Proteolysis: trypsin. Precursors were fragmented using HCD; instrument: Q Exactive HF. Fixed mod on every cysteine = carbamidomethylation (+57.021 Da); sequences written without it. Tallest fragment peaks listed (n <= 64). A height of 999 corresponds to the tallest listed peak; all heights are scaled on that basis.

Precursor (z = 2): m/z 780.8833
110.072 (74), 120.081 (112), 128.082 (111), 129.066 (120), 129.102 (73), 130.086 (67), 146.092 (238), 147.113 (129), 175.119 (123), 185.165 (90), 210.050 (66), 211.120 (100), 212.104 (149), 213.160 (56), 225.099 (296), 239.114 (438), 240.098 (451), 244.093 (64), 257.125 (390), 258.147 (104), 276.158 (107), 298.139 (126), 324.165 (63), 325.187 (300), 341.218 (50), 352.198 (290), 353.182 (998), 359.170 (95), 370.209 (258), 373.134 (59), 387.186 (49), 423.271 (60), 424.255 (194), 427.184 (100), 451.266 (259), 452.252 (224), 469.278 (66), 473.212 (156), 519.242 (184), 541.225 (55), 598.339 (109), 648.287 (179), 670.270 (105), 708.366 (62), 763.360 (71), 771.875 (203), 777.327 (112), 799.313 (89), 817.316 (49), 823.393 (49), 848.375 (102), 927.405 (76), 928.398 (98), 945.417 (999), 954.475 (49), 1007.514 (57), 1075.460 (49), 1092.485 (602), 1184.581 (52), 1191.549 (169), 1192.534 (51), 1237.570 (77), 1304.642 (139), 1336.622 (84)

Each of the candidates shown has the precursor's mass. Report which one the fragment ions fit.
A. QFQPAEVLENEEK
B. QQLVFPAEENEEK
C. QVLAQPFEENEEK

B

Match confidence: secure
Labelled peaks: y1 (147.113); y2 (276.158); y4 (519.242); y5 (648.287); y6 (777.327); y8 (945.417); y8(2+) (473.212); y9 (1092.485); y10 (1191.549); y11 (1304.642); b2 (257.125); b3 (370.209); b4 (469.278); y1-H2O (129.102); y1-NH3 (130.086); y2-H2O (258.147); y3-H2O (387.186); y8-H2O (927.405); y8-NH3 (928.398); y9-NH3 (1075.460); b2-H2O (239.114); b2-NH3 (240.098); b3-H2O (352.198); b3-NH3 (353.182); b4-H2O (451.266); b4-NH3 (452.252); b5-H2O (598.339); precursor-H2O(2+) (771.875); LV-CO internal (185.165); LV internal (213.160); EN internal (244.093); PAE internal (298.139); QLV internal (341.218); EEN internal (373.134); PAEE internal (427.184); PAEEN internal (541.225); PAEENE internal (670.270); imm(F) (120.081)